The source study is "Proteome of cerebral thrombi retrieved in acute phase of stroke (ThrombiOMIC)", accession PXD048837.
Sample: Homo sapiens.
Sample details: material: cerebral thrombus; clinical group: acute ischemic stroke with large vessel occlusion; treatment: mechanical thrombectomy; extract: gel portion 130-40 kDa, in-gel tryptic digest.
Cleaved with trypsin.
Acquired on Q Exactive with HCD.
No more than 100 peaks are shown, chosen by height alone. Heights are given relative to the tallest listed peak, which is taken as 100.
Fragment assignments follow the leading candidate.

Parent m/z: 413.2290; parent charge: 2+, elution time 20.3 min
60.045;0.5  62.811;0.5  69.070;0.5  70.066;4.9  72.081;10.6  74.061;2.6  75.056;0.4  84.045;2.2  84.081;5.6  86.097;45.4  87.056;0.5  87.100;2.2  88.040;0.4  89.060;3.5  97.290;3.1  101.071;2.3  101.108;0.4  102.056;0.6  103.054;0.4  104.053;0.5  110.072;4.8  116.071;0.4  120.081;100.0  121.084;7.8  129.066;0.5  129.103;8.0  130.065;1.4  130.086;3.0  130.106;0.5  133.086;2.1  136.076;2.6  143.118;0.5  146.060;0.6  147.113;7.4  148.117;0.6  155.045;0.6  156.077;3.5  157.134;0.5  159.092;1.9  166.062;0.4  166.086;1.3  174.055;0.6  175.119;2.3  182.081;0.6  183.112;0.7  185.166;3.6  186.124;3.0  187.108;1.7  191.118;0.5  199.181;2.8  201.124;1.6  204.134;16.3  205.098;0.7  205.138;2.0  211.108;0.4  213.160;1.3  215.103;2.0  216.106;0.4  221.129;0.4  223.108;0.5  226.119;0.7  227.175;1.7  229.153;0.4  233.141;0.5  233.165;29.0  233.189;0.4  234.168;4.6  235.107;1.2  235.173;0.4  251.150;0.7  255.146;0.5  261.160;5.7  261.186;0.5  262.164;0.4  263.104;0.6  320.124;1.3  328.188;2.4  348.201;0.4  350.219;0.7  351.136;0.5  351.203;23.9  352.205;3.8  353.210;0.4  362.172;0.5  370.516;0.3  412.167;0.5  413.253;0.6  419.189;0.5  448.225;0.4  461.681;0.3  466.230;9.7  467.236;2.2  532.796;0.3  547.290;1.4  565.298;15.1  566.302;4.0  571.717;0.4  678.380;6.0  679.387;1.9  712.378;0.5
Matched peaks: 120.081 is immonium F; 86.097 is immonium L/I; 233.165 is a2+; 351.203 is y3+; 204.134 is y2+; 565.298 is y5+; 72.081 is immonium V; 466.230 is y4+; 129.103 is y1-H2O+; 121.084 is immonium F M+1; 147.113 is y1+; 678.380 is y6+; 261.160 is b2+; 84.081 is immonium K-NH3; 234.168 is a2+ M+1; 566.302 is y5+ M+1; 352.205 is y3+ M+1; 185.166 is int LV-CO; 186.124 is y2-H2O+; 130.086 is y1-NH3+; 328.188 is int LVD; 87.100 is immonium L/I M+1; 467.236 is y4+ M+1; 205.138 is y2+ M+1; 215.103 is int VD; 679.387 is y6+ M+1; 187.108 is y2-NH3+; 547.290 is y5-H2O+; 213.160 is int LV; 320.124 is int DFG; 235.107 is int DF-CO; 205.098 is int FG; 148.117 is y1+ M+1; 263.104 is int DF; 362.172 is int VDF; 130.106 is y1-H2O+ M+1; 101.108 is immonium K; 353.210 is y3+ M+2; 262.164 is b2+ M+1; 235.173 is a2+ M+2; 88.040 is immonium D; 216.106 is int VD M+1
Best candidate: FLVDFGK (near certain)
Bonds covered: 6 of 6
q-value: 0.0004
Observed mass: 824.443 Da
Order taken from the database: none